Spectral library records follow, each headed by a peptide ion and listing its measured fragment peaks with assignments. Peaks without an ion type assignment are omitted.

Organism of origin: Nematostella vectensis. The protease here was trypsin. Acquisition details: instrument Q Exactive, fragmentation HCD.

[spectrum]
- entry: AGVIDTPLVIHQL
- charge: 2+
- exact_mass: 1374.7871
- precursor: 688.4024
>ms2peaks
[110.072, 2463] (Imm-H)
[132.102, 1089] (y1)
[200.139, 1002] (a3)
[228.135, 10000] (b3)
[242.151, 2016] (y2-H2O)
[243.133, 1134] (y2-NH3)
[260.161, 1015] (y2)
[310.215, 985] (PLV internal)
[313.224, 1826] (a4)
[341.220, 1162] (b4)
[397.220, 5784] (y3)
[478.278, 1626] (VIHQ internal)
[510.306, 2464] (y4)
[560.360, 1352] (PLVIH internal)
[609.378, 1117] (y5)
[819.512, 5902] (y7)
[920.562, 2504] (y8)
[1017.575, 1043] (y9-H2O)
[1018.560, 1019] (y9-NH3)
[1035.586, 3570] (y9)
[1148.671, 1774] (y10)
Estimated confidence: very high, 99%

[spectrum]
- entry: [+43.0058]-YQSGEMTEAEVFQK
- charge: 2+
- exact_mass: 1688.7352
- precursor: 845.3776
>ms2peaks
[120.082, 4657] (Imm-F)
[129.103, 5529] (y1-H2O)
[130.087, 1649] (y1-NH3)
[136.076, 10000] (Imm-Y)
[147.113, 2196] (y1)
[179.082, 3380] (a1)
[207.077, 3194] (b1)
[258.146, 1464] (y2-NH3)
[275.172, 1660] (y2)
[335.135, 3546] (b2)
[422.169, 2009] (b3)
[422.242, 5329] (y3)
[521.314, 2543] (y4)
[650.350, 1425] (y5)
[721.389, 1919] (y6)
[850.431, 1651] (y7)
[951.489, 3671] (y8)
[1082.525, 3091] (y9)
[1268.587, 2384] (y11)
[1355.619, 5606] (y12)
Estimated confidence: high, 90%

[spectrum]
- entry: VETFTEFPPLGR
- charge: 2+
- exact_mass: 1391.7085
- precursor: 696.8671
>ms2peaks
[102.056, 729] (Imm-E)
[120.081, 2442] (Imm-F)
[175.120, 928] (y1)
[201.124, 3975] (a2)
[229.119, 4577] (b2)
[232.140, 625] (y2)
[312.156, 1640] (b3-H2O)
[330.167, 2067] (b3)
[332.162, 635] (TFT-H2O internal)
[350.172, 590] (TFT internal)
[360.156, 629] (ETF-H2O internal)
[378.167, 692] (ETF internal)
[442.279, 1120] (y4)
[459.225, 763] (b4-H2O)
[522.307, 630] (y5-NH3)
[539.332, 10000] (y5)
[573.802, 653] (y10-H2O++)
[686.401, 5216] (y6)
[815.442, 3102] (y7)
[916.493, 5043] (y8)
[1063.560, 1735] (y9)
[1164.608, 2351] (y10)
Estimated confidence: very high, 99%